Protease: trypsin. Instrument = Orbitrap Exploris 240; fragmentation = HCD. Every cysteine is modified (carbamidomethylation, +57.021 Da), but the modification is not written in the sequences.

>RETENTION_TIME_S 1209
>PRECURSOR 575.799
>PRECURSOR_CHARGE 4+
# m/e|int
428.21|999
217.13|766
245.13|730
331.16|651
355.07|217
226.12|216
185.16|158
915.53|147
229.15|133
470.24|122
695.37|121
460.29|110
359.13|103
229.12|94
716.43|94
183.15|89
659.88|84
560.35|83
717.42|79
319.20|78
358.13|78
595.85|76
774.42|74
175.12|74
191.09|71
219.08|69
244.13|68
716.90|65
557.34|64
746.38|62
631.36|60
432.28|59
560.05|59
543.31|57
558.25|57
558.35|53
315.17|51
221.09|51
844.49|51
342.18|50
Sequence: M[+15.9949]AYKGSVDNGAFKAQGVQLTAK (confidence 99%)
Modified residues: oxidation on M1
Intensity explained: 15%
Observed mass: 2299.167 Da
Fragment assignments:
m/z 191.09: a2
m/z 219.08: b2
m/z 319.20: y3
m/z 432.28: y4
m/z 543.31: y5-NH3
m/z 595.85: y11++
m/z 659.88: y13++
m/z 716.43: y7
m/z 716.90: y14++
m/z 774.42: y15++
m/z 844.49: y8
m/z 915.53: y9